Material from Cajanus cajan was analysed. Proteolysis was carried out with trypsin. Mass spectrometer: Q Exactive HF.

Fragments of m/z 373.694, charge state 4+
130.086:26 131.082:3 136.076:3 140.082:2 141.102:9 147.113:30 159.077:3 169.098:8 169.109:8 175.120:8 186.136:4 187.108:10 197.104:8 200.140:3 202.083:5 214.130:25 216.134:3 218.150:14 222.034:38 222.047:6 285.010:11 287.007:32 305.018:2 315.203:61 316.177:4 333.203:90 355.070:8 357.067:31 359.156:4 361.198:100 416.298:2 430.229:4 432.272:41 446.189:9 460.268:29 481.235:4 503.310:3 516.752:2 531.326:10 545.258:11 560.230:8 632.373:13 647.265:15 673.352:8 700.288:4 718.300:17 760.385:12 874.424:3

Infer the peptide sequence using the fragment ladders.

The neutral mass calculated from the precursor m/z 373.694 and charge 4+ is 1490.747 Da.

The y-ion series, read from the C-terminus, with a start of 19.018 (water plus a proton):
y1 147.113: +128.095 = K
y2 218.150: +71.037 = A
y3 315.203: +97.053 = P
y4 430.229: +115.026 = D
y5 545.258: +115.029 = D
y6 673.352: +128.094 = K
y7 760.385: +87.033 = S
y8 874.424: +114.039 = N
End of the y ladder to MH+: 617.33 = an open gap

From the N-terminus, the b series, with one proton (1.007) as its origin:
b2 214.130: +213.123 = a mass that would fit G + R, or N + V
b3 361.198: +147.068 = F
b4 460.268: +99.070 = V

Across the two ladders, b 460.268 to the complement of y 874.424: 158.07 = a mass that would fit A + S, or G + T

From these steps alone: {213.123}FV{158.07}NSKDDPAK.

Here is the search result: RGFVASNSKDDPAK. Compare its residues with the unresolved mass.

RG accounts for the 213.123 gap (calc. 213.123).
AS accounts for the 158.07 gap (calc. 158.069).
Whole peptide: calculated 1490.748 Da, measured 1490.747.

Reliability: 99%
Peak identities: 130.09 = y1-NH3; 131.08 = internal-AS-CO; 141.10 = internal-PA-CO; 147.11 = y1; 159.08 = internal-AS; 169.10 = internal-PA; 186.14 = a2; 197.10 = b2-NH3; 200.14 = y2-H2O; 202.08 = internal-SN; 214.13 = b2; 216.13 = internal-SK; 218.15 = y2; 315.20 = y3; 333.20 = a3; 359.16 = internal-KDD; 361.20 = b3; 430.23 = y4; 432.27 = a4; 446.19 = internal-SKDD; 460.27 = b4; 481.24 = y9²⁺; 516.75 = y10²⁺; 545.26 = y5; 673.35 = y6; 760.39 = y7; 874.42 = y8